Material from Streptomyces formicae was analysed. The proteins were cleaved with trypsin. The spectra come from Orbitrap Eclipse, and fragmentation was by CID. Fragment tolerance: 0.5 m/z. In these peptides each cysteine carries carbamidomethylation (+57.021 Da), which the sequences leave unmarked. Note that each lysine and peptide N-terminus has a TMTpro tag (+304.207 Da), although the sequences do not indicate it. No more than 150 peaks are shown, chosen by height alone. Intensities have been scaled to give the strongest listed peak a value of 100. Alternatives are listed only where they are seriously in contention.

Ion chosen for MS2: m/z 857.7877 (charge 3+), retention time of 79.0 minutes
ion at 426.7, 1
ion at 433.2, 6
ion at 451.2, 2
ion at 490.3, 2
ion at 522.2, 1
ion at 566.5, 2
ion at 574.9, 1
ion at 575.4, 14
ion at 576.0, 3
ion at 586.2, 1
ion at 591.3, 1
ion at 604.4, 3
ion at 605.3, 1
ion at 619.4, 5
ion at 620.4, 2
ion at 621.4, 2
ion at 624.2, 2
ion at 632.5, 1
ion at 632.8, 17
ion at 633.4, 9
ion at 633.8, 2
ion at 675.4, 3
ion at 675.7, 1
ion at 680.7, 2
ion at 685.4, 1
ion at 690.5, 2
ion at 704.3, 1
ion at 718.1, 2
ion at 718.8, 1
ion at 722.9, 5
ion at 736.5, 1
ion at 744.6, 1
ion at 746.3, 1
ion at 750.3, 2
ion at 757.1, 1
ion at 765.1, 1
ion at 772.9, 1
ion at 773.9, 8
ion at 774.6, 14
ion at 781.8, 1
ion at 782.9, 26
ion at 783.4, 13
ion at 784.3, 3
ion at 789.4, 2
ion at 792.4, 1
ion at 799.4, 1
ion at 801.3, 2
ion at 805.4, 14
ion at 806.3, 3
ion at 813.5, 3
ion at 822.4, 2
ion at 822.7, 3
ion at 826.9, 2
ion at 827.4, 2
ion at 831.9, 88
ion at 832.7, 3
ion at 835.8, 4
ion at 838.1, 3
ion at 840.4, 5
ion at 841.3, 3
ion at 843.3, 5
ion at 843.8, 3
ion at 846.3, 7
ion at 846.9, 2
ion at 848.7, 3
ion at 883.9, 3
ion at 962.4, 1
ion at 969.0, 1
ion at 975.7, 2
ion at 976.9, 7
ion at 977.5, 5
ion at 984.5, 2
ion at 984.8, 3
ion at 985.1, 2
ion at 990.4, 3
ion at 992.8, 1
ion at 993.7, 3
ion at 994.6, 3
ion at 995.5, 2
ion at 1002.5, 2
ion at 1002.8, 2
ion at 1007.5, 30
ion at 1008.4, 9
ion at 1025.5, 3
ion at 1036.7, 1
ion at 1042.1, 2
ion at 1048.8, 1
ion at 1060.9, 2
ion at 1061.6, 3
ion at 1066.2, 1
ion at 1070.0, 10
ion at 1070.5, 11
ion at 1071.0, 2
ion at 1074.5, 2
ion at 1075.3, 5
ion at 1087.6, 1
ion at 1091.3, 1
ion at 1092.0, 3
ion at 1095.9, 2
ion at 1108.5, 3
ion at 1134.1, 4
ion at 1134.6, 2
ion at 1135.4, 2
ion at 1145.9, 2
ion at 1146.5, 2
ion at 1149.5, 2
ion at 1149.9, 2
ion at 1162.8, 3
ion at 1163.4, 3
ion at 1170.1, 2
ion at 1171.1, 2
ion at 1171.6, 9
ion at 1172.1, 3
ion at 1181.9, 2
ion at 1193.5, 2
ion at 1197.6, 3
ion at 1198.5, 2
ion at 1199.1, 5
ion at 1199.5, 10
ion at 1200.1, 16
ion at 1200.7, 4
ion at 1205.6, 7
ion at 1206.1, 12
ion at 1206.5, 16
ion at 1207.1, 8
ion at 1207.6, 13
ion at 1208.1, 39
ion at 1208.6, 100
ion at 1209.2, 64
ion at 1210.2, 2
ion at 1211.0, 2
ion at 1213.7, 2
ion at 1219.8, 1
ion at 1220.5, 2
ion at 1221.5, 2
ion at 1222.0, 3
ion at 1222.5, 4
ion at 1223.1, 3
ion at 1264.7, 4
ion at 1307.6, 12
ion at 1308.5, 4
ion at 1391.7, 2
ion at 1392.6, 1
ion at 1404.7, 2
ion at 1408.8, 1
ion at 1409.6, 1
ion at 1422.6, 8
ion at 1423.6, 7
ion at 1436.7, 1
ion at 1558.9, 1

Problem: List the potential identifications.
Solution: QWWSDQGDDLKNTLTR (99%)

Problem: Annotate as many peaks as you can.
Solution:
831.9 y12-H2O 2+ or y12-NH3 2+
1007.5 b5
782.9 y11 2+
632.8 y8 2+
575.4 y7 2+
805.4 b3
1307.6 b8
1070.5 y15 2+
1199.5 b15 2+
1008.4 b5 isotope
1422.6 b9
976.9 y14 2+
1423.6 b9 isotope
433.2 b1
840.4 y12 2+
619.4 b2
1308.5 b8 isotope
1264.7 y8
883.9 y13 2+
806.3 b3 isotope
1092.0 b13 2+
990.4 b5-NH3
604.4 y5
984.5 b11 2+
690.5 y9 2+
490.3 y4
620.4 b2 isotope
605.3 y5 isotope

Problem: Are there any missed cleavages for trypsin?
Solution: 1 found, after K11.

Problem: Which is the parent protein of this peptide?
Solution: Putative secreted protease (KY5_3060c, A0A291Q939), residues 476 to 491.

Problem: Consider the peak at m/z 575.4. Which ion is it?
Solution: The peak at m/z 575.4 belongs to y7 2+, i.e. the last 7 residues (LKNTLTR), charge 2+.

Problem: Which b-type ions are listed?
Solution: b1, b2, b3, b5, b8, b9, b11, b13 and b15.